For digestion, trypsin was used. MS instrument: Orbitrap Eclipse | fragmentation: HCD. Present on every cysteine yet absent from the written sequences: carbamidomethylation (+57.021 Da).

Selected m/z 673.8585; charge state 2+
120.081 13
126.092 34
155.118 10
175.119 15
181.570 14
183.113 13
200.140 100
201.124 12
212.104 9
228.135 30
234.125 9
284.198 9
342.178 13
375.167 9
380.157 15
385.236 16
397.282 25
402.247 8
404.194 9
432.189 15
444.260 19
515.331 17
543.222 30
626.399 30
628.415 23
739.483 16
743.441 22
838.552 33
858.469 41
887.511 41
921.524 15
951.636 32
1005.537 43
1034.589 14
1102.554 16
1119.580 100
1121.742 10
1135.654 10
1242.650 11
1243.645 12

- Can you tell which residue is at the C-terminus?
  R, arginine.

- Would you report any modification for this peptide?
  No, none.

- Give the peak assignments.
  - 175.119: y1 +R
- 402.247: y3 +NL
- 515.331: y4 +L
- 628.415: y5 +I
- 743.441: y6 +D
- 858.469: y7 +D
- 1005.537: y8 +F
- 1119.580: y9 +N
- 228.135: b2 +NI
- 342.178: b3 +N
- 1102.554: y9-NH3
- 200.140: a2
- 120.081: immonium F

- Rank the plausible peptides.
  NINFDDILNLR
Confidence: 99%

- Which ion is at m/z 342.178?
  Ion b3 is the peak at m/z 342.178: the first 3 residues (NIN), charge 1+.

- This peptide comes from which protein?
  Protein kinase C-like 1 (PKC1, P24583), residues 1085 to 1095.

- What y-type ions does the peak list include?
  y1, y3, y4, y5, y6, y7, y8 and y9.